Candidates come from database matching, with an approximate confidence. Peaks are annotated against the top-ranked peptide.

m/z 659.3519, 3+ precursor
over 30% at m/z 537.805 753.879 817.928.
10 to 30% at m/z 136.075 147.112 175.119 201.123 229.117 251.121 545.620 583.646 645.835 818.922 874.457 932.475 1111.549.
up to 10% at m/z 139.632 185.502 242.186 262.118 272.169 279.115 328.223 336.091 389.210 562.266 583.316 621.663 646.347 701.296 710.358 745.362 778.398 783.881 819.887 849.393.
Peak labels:
| m/z | ion |
|---|---|
| 175.119 | y1 |
| 272.169 | y2 |
| 537.805 | y9^2+ |
| 645.835 | y11^2+ |
| 710.358 | y12^2+ |
| 753.879 | y13^2+ |
| 817.928 | y14^2+ |
| 545.620 | y14^3+ |
| 874.457 | y15^2+ |
| 583.316 | y15^3+ |
| 229.117 | b2 |
| 745.362 | y13-NH3^2+ |
| 201.123 | a2 |
| 242.186 | int(IK) |
| 136.075 | immonium Y |
| 583.646 | y15^3+ M+1 |
Candidate: IDIKSETDARELGIYPR (99%)
Monoisotopic mass: 1975.0375 Da | Error: -1.8 ppm | Share of listed intensity explained: 67% | Bonds covered: 8 of 16 | Neutral mass: 1975.034 Da

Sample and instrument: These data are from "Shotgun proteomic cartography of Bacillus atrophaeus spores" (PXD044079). Sample species: Bacillus atrophaeus ATCC 9372. Sample conditions: strain: ATCC 9372; material: spores; extract: SDS-PAGE single band, trypsin digest. The proteins underwent trypsin digestion. Recorded on Q Exactive HF.